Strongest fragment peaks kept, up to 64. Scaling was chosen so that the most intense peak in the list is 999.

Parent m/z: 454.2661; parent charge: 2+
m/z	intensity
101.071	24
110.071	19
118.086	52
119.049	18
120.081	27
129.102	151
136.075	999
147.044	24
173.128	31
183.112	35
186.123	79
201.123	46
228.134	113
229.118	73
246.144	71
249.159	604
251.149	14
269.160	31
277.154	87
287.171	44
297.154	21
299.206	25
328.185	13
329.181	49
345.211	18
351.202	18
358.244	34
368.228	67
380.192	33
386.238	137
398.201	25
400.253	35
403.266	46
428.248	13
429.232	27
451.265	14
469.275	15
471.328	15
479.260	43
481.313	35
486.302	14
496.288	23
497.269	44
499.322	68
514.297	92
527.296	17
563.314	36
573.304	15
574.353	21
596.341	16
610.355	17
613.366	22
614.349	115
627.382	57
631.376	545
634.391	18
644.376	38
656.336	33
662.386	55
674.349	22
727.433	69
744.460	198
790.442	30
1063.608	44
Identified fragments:
118.09,y_1 +V
246.14,y_2 +Q
345.21,y_3 +V
574.35,y_5 +KT
631.38,y_6 +G
744.46,y_7 +L
277.15,b_2 +YL
563.31,b_5 +GKT
662.39,b_6 +V
790.44,b_7 +Q
228.13,y_2-H2O
229.12,y_2-NH3
328.19,y_3-NH3
428.25,y_4-H2O
429.23,y_4-NH3
613.37,y_6-H2O
614.35,y_6-NH3
727.43,y_7-NH3
644.38,b_6-H2O
249.16,a_2
634.39,a_6
173.13,internal TV-CO
183.11,internal TV-H2O
186.12,internal GK
201.12,internal TV
269.16,internal GKT-H2O
287.17,internal GKT
299.21,internal LGK
329.18,internal TVQ
386.24,internal GKTV
400.25,internal LGKT
101.07,imm(Q)
136.08,imm(Y)
Candidates:
1. YLGKTVQV, probability 0.99
Formula: C42H70N10O12 | Error: +0.2 ppm | Intensity explained: 78% | Neutral mass: 906.518 Da | Order taken from the database: K4-T5

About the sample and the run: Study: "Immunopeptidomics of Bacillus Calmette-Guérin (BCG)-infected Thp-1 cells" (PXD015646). The sample: organism: Homo sapiens infected with Mycobacterium bovis BCG; strain: THP-1; material: macrophage-like cells (PMA-differentiated); treatment: infection with BCG-GFP; extract: HLA class I-bound peptides (W6/32 immunoprecipitation); fraction: pooled even HPLC fractions. Measurement was carried out with no protease digestion. The instrument used was Orbitrap Fusion Lumos.